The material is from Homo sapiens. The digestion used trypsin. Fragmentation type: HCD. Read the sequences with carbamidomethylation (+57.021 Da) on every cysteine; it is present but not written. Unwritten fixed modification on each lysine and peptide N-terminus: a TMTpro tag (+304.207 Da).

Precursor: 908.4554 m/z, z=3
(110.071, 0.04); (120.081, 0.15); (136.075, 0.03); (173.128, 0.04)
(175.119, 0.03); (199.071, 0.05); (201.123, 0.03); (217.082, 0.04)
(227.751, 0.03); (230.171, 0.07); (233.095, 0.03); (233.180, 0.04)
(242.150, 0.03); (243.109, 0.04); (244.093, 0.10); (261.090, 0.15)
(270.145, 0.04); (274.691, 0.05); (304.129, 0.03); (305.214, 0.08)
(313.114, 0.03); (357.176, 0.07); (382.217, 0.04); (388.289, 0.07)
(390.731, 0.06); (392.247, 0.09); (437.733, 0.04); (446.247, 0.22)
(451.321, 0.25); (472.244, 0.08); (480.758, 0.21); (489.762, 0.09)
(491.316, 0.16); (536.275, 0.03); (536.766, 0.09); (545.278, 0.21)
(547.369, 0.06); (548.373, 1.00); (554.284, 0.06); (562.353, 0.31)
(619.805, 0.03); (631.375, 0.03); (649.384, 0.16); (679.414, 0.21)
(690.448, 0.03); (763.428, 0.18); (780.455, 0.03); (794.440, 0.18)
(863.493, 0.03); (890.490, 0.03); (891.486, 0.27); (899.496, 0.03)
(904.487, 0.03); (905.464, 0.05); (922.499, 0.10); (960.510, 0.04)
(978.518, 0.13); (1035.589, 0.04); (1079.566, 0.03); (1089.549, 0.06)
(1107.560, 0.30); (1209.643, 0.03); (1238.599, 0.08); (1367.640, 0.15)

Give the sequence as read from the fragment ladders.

The neutral mass is 2722.344 Da for the 3+ precursor at m/z 908.4554.

y ions: C-terminus first, starting mass water plus a proton (19.018):
y1 451.321: +432.303 = K(+304.21)
y2 548.373: +97.052 = P
y3 679.414: +131.041 = M
y4 794.440: +115.026 = D
y5 922.499: +128.059 = Q
y6 1035.589: +113.090 = L/I
y8 1209.643: +174.054 = maybe S + S
Delta mass, final y ion to intact peptide (MH+): 1513.71 = a stretch that the mass alone does not identify

The b series is read from the N-terminus and starts from a proton (1.007):
b1 392.247: +391.240 = S with the terminal +304.21
b2 491.316: +99.069 = V
b3 562.353: +71.037 = A
b4 649.384: +87.031 = S
b5 763.428: +114.044 = N
b6 891.486: +128.058 = Q
b7 978.518: +87.032 = S
b8 1107.560: +129.042 = E
b9 1238.599: +131.039 = M
b10 1367.640: +129.041 = E

From b 1367.640, y 1209.643 and the neutral mass: 147.08 = F

Sequence with mass gaps: SVASNQSEMEF(174.054 Da)LQDMPK. Any L could be I.

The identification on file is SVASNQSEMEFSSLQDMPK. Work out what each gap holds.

Gap 174.054 -> SS (174.064)
Peptide mass: 2722.344 Da (calculated).

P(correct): 99%
Interpreted peaks:
y1: 451.32
y2: 548.37
y2^2+: 274.69
y3: 679.41
y4: 794.44
y5: 922.50
y6: 1035.59
y8: 1209.64
b1: 392.25
b2: 491.32
b3: 562.35
b4: 649.38
b5: 763.43
b6: 891.49
b7: 978.52
b8: 1107.56
b9: 1238.60
b10: 1367.64
y5-H2O: 904.49
y5-NH3: 905.46
b4-H2O: 631.38
b7-H2O: 960.51
b8-H2O: 1089.55
a6: 863.49
a8: 1079.57
internal SL-CO: 173.13
internal SE-H2O: 199.07
internal SL: 201.12
internal SE: 217.08
internal EM-CO: 233.10
internal LQ: 242.15
internal NQ: 243.11
internal QD: 244.09
internal EM: 261.09
internal LQD: 357.18
F immonium: 120.08
intact tag: 305.21